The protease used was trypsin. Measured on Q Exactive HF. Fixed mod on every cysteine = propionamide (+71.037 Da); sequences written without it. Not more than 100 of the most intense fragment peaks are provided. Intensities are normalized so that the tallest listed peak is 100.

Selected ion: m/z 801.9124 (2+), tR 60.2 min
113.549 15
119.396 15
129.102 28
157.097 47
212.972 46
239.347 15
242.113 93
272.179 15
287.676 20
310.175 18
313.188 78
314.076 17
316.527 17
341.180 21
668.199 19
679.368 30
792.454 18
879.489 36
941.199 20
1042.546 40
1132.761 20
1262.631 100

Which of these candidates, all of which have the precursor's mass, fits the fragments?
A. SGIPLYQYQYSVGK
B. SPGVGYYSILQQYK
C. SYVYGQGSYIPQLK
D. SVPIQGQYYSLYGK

SPGVGYYSILQQYK, listed as B. Compare the matched b and y ions: 0 for A, 8 for B, 0 for C and 0 for D.

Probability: 0.99
Fragment assignments: {"y1-H2O": 129.102, "a2": 157.097, "b3": 242.113, "y2": 310.175, "b4": 341.180, "y5": 679.368, "y6": 792.454, "y7": 879.489, "y8": 1042.546, "y10": 1262.631}